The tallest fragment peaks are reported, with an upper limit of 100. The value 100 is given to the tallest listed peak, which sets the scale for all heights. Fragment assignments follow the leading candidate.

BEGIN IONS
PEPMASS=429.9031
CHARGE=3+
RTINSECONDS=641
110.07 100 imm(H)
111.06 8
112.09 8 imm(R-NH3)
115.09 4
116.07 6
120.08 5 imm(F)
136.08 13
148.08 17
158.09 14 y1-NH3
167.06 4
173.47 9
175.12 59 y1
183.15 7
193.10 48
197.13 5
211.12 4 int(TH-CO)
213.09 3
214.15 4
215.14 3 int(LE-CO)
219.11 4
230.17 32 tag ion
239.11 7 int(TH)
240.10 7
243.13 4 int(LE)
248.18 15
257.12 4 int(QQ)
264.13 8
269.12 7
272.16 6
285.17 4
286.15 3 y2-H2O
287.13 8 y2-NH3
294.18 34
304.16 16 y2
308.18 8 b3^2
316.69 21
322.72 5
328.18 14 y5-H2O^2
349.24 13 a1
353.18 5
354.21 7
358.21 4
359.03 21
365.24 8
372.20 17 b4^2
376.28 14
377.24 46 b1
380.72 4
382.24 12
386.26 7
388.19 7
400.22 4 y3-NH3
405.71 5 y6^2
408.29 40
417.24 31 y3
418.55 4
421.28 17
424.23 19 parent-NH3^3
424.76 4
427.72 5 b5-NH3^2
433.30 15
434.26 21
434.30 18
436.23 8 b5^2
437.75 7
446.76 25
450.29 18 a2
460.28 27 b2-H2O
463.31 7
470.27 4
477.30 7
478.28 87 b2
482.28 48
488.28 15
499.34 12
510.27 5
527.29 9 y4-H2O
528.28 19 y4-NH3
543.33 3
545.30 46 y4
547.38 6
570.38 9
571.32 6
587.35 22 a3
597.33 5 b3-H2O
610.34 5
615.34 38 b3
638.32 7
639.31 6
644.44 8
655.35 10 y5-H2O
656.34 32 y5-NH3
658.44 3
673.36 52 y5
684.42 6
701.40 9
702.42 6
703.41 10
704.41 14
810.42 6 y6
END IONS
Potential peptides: {"[TMT6plex]-FTHQQLER": "very high, 99%"}
Modified residues: a TMT 6/10/11-plex tag on the N-terminus
Formula: C54[13C]4H91N16[15N]O16
Theoretical neutral mass: 1286.6934 Da
Share of listed intensity explained: 54%
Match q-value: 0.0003
Protein match: Putative GTPase activating protein (CTHT_0017260, G0S2H6)
Species: Chaetomium thermophilum
Measured neutral mass: 1286.687 Da
Order not fixed by the main ion series: none

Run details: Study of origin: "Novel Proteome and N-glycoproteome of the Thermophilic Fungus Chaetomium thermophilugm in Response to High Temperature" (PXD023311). The material is from Thermochaetoides thermophila. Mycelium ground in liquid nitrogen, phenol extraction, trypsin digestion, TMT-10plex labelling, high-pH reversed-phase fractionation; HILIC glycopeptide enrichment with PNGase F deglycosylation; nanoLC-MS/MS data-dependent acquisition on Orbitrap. The sample: strain: CGMCC 3.17990; material: mycelium; medium: CCM medium; time: 3 days growth; temperature: 30, 50 and 55 °C mixed in one TMT set; fraction: 4. Cleavage enzyme: trypsin. For these measurements the instrument was Q Exactive Plus and fragmentation was done by HCD.